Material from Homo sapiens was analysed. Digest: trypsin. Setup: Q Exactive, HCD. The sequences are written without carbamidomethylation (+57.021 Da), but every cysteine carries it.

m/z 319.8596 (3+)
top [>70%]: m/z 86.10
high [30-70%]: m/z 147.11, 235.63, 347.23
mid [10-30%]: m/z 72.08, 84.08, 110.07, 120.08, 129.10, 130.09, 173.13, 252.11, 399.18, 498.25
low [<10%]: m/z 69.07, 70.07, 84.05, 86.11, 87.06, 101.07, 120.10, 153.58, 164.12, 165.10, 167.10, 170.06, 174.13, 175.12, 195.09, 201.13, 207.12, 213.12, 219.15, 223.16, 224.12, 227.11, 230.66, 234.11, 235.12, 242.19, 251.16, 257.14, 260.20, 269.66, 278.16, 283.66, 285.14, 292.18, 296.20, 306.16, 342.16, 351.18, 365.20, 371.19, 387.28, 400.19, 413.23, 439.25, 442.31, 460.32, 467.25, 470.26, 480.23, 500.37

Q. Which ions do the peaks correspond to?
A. 72.08: imm(V), 84.08: imm(K-NH3), 86.10: imm(L/I), 87.06: a2, 110.07: imm(H), 120.08: imm(F), 129.10: y1-H2O, 130.09: y1-NH3, 147.11: y1, 167.10: internal GH-CO, 173.13: internal IS-CO, 195.09: internal GH, 201.13: internal IS, 224.12: a3, 230.66: y4^2, 242.19: y2-H2O, 252.11: b3, 257.14: internal HF-CO, 260.20: y2, 285.14: internal HF, 347.23: y3, 371.19: a4, 399.18: b4, 442.31: y4-H2O, 460.32: y4, 470.26: a5, 498.25: b5

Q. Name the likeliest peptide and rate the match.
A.
1. GGHFVISIK 99%

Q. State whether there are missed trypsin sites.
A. The peptide contains none.

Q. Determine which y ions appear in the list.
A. y1, y2, y3 and y4.